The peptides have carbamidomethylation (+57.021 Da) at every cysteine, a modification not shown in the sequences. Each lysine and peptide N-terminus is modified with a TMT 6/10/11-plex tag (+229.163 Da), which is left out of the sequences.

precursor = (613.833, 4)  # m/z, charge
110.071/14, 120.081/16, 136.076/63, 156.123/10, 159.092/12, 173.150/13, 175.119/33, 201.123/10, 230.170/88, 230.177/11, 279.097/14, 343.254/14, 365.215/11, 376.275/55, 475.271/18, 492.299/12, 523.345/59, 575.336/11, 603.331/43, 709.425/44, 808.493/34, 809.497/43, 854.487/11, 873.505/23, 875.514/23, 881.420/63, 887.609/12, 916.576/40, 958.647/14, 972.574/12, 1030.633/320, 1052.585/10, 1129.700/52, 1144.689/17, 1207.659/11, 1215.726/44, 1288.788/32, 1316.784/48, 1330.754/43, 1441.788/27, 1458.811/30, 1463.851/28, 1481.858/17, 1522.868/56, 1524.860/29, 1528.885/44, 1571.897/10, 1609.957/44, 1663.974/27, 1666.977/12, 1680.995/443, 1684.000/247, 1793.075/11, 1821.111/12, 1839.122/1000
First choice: TGSQYDIQDAIDKGLVDR [fairly confident]
Molecular formula: C100[13C]8H176N26[15N]2O36 | Explained intensity: 15% | Backbone bonds with an ion: 9 of 17 | Source protein: Desmoplakin (DSP, P15924) | Species: Homo sapiens | Precursor neutral mass: 2451.303 Da
Marked peaks: y1 = 175.119; y6 = 916.576; y8 = 1144.689; y9 = 1215.726; y10 = 1330.754; y11 = 1458.811; y12 = 1571.897; b3 = 475.271; b4 = 603.331; b6 = 881.420; y11-NH3 = 1441.788; a4 = 575.336; imm. Y = 136.076; intact tag = 230.170

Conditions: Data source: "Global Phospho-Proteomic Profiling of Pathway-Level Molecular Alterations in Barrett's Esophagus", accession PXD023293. The biological source of the sample is Homo sapiens. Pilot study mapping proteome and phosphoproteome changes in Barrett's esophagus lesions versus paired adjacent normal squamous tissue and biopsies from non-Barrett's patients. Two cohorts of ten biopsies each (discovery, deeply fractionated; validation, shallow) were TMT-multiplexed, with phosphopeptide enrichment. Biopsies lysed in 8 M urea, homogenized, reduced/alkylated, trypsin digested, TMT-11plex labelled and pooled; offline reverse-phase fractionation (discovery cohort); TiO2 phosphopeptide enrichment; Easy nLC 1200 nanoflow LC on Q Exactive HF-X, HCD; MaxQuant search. The sample: material: esophageal biopsy; multiplexed: Barrett's esophagus, paired adjacent normal and non-Barrett's control biopsies. Peptides were generated by digestion with trypsin. Spectrometer: Q Exactive HF-X. These are deconvoluted peaks, so an ion of higher charge, the precursor included, can appear at its 1+ m/z.